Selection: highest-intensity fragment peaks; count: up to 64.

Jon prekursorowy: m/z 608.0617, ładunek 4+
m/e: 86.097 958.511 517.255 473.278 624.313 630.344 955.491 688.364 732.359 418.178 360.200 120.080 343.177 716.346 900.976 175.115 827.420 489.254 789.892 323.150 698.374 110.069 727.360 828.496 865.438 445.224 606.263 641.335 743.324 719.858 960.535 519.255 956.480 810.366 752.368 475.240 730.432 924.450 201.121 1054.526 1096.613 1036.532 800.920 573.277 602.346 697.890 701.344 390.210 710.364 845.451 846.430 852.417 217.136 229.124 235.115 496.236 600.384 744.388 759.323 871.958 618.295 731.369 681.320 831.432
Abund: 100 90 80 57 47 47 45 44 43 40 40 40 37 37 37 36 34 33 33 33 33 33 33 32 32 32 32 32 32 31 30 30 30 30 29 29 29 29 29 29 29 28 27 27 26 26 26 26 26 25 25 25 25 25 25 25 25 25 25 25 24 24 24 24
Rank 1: RC[Carbamidomethyl]TVIGGSGFLGQHMVEQLLAR - 0.90
Elemental formula: C104H173N33O30S2; Share of listed intensity explained: 30%; Protein: Sterol-4-alpha-carboxylate 3-dehydrogenase, decarboxylating (NSDHL, Q15738); Residues: 39-60; Observed mass: 2428.218 Da; Stretches of unproven order: R1-T3, S8-F10, G12-Q13, H14-M15, V16-E17, Q18-R22
Ions assigned:
86.097 immonium L/I
110.069 immonium H
120.080 immonium F
323.150 int. GQH
418.178 b3
496.236 int. QHMV
517.255 b4
600.384 y5
602.346 a5
630.344 b5
641.335 y11(2+)
697.890 y12(2+)
727.360 b7-NH3
744.388 b7
828.496 y7
871.958 y16(2+)
1096.613 y9

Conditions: The sample comes from Homo sapiens. Recorded for this sample: strain: 201B7 induced pluripotent stem cell line (passage 32); material: cell lysate tryptic digest. The enzyme used for digestion was trypsin. Data acquired on TripleTOF 5600.